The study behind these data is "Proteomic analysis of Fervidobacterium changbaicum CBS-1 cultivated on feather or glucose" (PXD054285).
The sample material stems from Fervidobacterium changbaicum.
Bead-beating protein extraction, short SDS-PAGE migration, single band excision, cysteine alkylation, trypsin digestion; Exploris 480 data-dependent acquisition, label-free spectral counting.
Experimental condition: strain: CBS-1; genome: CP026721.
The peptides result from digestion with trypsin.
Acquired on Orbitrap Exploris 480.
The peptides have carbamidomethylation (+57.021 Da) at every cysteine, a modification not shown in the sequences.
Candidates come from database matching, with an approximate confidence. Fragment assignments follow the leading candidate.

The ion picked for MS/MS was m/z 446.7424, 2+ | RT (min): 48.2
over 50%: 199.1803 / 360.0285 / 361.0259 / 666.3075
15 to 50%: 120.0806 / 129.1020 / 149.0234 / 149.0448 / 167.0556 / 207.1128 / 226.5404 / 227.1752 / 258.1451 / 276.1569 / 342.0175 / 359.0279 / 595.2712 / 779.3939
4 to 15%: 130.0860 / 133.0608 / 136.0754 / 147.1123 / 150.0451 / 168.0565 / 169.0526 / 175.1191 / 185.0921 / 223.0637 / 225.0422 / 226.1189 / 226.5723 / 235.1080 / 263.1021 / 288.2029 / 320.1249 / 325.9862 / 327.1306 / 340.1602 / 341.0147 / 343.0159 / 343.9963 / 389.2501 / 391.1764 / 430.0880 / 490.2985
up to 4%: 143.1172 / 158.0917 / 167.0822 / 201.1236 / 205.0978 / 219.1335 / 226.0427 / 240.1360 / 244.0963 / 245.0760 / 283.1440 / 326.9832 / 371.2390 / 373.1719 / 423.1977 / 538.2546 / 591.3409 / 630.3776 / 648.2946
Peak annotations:
147.1123 y1+
276.1569 y2+
391.1764 y3+
538.2546 y4+
595.2712 y5+
666.3075 y6+
779.3939 y7+
227.1752 b2+
129.1020 y1-H2O+
130.0860 y1-NH3+
258.1451 y2-H2O+
373.1719 y3-H2O+
648.2946 y6-H2O+
199.1803 a2+
320.1249 int(GFD)
120.0806 imm. F
First choice: LLAGFDEK
Reliability: 99%
Mods: none | Formula: C41H65N9O13 | Calculated mass: 891.4702 Da | Precursor mass error: +0.1 ppm | Bond coverage: 7 of 7 | Protein match: DegV family protein (CBS1_01565, A0ABX5QQB1) | Residues: 244-251 | Species: Fervidobacterium changbaicum | Measured neutral mass: 891.470 Da | Order taken from the database: none